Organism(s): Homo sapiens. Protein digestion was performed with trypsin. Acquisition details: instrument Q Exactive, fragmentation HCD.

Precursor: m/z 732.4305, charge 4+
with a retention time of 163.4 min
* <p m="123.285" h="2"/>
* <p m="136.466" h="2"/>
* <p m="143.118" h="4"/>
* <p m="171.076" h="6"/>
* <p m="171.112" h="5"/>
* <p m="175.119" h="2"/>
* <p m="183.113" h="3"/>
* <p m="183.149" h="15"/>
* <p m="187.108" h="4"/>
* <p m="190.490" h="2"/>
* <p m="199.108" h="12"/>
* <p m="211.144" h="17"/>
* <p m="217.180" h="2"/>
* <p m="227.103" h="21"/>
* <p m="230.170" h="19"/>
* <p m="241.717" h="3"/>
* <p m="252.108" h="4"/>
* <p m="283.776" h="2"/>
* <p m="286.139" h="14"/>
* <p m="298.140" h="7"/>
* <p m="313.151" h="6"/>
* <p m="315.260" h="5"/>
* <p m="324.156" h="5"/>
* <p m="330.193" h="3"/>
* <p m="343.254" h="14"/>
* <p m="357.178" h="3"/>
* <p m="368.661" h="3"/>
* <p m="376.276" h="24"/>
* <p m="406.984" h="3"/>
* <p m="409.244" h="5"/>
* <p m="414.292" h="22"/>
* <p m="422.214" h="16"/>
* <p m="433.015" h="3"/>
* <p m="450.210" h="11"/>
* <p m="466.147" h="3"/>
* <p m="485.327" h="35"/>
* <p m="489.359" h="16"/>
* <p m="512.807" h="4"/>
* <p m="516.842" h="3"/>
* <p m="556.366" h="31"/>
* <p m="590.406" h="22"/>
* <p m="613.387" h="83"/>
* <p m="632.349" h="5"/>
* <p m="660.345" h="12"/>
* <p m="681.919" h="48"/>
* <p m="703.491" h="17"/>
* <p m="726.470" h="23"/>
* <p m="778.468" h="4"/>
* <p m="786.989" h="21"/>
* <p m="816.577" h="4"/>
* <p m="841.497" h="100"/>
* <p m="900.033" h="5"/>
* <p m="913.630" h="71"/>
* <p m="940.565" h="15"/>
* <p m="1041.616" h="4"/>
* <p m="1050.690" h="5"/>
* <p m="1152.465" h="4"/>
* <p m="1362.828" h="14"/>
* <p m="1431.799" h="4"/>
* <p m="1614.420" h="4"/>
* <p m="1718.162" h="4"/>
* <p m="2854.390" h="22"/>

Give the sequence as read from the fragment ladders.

A neutral mass of 2925.693 Da follows from the precursor at m/z 732.4305 with charge 4+.

The y-ion series, read from the C-terminus, with a start of 19.018 (water plus a proton):
y1 376.276: +357.258 = K(+229.16)
y2 489.359: +113.083 = L/I
y3 590.406: +101.047 = T
y4 703.491: +113.085 = L/I
y5 816.577: +113.086 = L/I
y6 913.630: +97.053 = P
y7 1050.690: +137.060 = H
y(n) 1362.828: +312.138 = residues left unassigned
Interval from the last y ion to the full peptide (MH+): 1563.87 = residues left unassigned

Stepping through the b ions from the N-terminus, beginning from a proton (1.007):
b1 343.254: +342.247 = L/I with the terminal +229.16
b2 414.292: +71.038 = A
b3 485.327: +71.035 = A
b4 556.366: +71.039 = A
b5 613.387: +57.021 = G
b6 726.470: +113.083 = L/I
b7 841.497: +115.027 = D
b8 940.565: +99.068 = V
b9 1041.616: +101.051 = T

Across the two ladders, b 1041.616 to the complement of y 1362.828: 523.26 = residues left unassigned

Sequence with mass gaps: (+229.16)-LAAAGLDVT(523.26 Da)(312.138 Da)HPLLTLK(+229.16). L is written for L/I.

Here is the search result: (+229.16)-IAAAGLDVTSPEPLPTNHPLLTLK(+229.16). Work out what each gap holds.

SPEPL weighs 523.264, for the gap of 523.26.
PTN weighs 312.143, for the gap of 312.138.
Peptide mass: 2925.694 Da (calculated).

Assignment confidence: very strong, 99%
Explained peaks:
- 143.118: internal GL-CO
- 171.112: internal GL
- 183.149: internal PL-CO
- 199.108: internal PT
- 211.144: internal PL
- 227.103: internal PE
- 230.170: cleaved tag
- 252.108: internal NH
- 286.139: internal GLD
- 313.151: internal PTN
- 315.260: a(1)
- 324.156: internal PEP
- 343.254: b(1)
- 357.178: internal AGLD
- 376.276: y(1)
- 409.244: internal PLPT
- 414.292: b(2)
- 450.210: internal PTNH
- 485.327: b(3)
- 489.359: y(2)
- 516.842: y(7)-H2O^2+
- 556.366: b(4)
- 590.406: y(3)
- 613.387: b(5)
- 660.345: internal PLPTNH
- 681.919: y(10)^2+
- 703.491: y(4)
- 726.470: b(6)
- 778.468: y(12)-NH3^2+
- 786.989: y(12)^2+
- 816.577: y(5)
- 841.497: b(7)
- 900.033: y(14)^2+
- 913.630: y(6)
- 940.565: b(8)
- 1041.616: b(9)
- 1050.690: y(7)
- 1362.828: y(10)